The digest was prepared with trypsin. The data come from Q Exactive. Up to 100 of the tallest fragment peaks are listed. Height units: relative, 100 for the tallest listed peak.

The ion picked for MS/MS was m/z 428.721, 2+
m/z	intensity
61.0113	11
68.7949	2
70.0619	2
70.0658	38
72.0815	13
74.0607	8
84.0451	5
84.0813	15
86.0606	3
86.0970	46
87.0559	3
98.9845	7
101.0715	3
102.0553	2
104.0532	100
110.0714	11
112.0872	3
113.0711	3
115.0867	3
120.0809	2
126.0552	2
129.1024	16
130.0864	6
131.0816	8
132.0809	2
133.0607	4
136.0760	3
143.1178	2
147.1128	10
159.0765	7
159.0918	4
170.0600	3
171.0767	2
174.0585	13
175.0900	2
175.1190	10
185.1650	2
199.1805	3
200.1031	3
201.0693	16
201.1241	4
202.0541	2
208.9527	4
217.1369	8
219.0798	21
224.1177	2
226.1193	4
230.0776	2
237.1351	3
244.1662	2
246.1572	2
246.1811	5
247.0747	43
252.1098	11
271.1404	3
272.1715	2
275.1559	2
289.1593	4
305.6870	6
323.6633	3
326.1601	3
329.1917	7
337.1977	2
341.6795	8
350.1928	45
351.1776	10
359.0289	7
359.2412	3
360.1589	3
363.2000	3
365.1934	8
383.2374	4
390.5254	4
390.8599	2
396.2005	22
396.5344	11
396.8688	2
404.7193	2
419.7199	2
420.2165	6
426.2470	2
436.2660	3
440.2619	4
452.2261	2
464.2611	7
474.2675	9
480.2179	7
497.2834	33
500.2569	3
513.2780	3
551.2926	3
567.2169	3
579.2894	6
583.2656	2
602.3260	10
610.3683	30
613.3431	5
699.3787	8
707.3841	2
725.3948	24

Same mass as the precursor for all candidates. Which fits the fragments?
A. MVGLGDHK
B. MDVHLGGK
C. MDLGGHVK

Candidate C, MDLGGHVK. b and y ions with a match: 3 for A, 6 for B and 11 for C.

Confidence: very strong, 99%
Peak assignments:
M immonium 104.0532
L/I immonium 86.0970
b2 247.0747
y5 497.2834
y6 610.3683
y7 725.3948
a2 219.0798
y1-H2O 129.1024
K-NH3 immonium 84.0813
V immonium 72.0815
H immonium 110.0714
int GGH 252.1098
y1 147.1128
int GGHV 351.1776
int LGGH 365.1934
y6++ 305.6870
y1-NH3 130.0864
y2 246.1811
y3 383.2374
y4 440.2619
y7++ 363.2000
int HV 237.1351
b3 360.1589
y7-H2O 707.3841
precursor-H2O++ 419.7199